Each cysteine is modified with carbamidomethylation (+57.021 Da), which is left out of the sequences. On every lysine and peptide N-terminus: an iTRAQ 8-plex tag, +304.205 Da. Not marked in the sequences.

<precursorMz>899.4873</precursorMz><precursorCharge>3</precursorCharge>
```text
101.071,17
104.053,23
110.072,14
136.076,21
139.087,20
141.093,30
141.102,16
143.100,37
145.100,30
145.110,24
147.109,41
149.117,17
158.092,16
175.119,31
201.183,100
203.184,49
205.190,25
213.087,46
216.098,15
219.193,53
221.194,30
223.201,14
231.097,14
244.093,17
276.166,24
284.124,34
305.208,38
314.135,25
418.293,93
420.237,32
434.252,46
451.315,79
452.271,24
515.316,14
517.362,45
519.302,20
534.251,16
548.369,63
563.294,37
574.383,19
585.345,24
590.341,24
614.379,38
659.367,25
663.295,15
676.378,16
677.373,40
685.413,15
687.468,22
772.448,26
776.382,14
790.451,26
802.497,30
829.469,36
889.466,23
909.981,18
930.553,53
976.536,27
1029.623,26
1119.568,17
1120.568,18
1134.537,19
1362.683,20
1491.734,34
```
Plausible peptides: {"IVGLDQVTGMTETAFGSAYK": 0.99}
Calculated monoisotopic mass: 2695.4352 Da; Intensity explained: 32%; Bond coverage: 13 of 19; From protein: Myosin-10 (MYH10, P35580); Residues: 625-644; Protein's organism: Homo sapiens; Precursor neutral mass: 2695.440 Da; Order not fixed by the main ion series: T8-A14
Marked peaks:
101.07  imm(Q)
104.05  imm(M)
136.08  imm(Y)
216.10  int(GSA)
418.29  b1
451.32  y1
517.36  b2
574.38  b3
614.38  y2
685.41  y3
687.47  b4
772.45  y4
802.50  b5
829.47  y5
930.55  b6
976.54  y6
1029.62  b7
1491.73  y11-H2O

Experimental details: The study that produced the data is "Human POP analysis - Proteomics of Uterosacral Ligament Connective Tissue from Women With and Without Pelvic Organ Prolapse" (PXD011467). Source organism: Homo sapiens. Conditions of this sample: material: uterosacral ligament connective tissue. Cleavage enzyme: trypsin. Tandem mass spectra were obtained on Q Exactive.